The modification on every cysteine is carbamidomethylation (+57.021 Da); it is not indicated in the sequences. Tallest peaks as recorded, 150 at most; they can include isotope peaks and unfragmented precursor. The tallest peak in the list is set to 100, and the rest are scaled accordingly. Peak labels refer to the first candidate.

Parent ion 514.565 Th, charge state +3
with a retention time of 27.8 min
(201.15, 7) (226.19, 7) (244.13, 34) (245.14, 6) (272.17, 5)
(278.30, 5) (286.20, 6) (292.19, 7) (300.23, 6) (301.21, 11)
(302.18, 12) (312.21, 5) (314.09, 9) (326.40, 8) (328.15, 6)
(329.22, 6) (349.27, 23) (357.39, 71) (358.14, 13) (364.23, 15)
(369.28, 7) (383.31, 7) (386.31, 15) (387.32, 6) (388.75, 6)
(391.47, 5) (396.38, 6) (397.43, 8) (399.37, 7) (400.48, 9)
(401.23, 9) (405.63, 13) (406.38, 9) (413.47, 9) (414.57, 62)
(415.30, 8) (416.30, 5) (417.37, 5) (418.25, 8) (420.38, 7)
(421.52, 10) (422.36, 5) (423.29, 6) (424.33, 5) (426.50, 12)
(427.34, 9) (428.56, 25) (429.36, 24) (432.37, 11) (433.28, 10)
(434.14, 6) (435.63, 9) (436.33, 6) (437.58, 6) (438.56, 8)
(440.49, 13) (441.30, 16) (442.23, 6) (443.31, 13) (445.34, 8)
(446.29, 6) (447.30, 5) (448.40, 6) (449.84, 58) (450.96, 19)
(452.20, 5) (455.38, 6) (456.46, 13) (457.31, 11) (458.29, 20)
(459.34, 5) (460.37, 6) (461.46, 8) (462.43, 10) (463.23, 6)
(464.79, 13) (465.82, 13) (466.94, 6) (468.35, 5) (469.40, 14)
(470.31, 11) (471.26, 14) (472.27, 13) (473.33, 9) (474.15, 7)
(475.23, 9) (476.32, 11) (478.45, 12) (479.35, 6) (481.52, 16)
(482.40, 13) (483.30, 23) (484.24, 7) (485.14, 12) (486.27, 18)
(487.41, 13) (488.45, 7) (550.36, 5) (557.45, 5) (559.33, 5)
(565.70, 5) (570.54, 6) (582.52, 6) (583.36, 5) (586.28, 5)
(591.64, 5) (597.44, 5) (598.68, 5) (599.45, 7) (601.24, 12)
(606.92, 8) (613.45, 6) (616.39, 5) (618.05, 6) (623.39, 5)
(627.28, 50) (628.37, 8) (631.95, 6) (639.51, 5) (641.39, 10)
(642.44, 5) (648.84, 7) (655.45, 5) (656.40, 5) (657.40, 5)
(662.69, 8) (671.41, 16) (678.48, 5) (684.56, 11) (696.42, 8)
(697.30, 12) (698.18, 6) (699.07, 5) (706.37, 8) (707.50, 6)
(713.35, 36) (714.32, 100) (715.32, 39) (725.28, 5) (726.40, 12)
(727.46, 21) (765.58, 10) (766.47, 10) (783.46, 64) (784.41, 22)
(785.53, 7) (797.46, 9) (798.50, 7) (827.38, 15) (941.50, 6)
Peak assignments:
244.13	a2
272.17	b2
301.21	b5^2
414.57	y7^2 or b7^2
458.29	b8^2
471.26	y8^2
601.24	b5
627.28	y5
628.37	y5 13C
697.30	b6-H2O or y6-NH3
714.32	y6
827.38	y7
941.50	y8
Candidate: RDNNTNLSN(deam)YSDK
Probability: 0.98
Other candidates: n/a
Modifications: deamidation on N9
Formula: C61H96N20O27
Calculated mass: 1540.6754 Da
Matched intensity: 20%
Protein's organism: Mesomycoplasma hyopneumoniae
Order not shown by the fragments: R1-D2, N3-T5, N9-K13

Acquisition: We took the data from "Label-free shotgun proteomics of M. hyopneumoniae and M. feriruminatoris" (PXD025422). Organisms in this study: Mesomycoplasma hyopneumoniae 232 and Mycoplasma feriruminatoris. Conditions of this sample: strain: 232; material: cells; medium: Hayflick medium without glucose with 0.5% sodium pyruvate; time: 48 h growth. Enzyme used for proteolysis: trypsin. Instrument used: LTQ Orbitrap Velos. Fragmentation used: CID. MS2 resolution: low (0.5 m/z tolerance).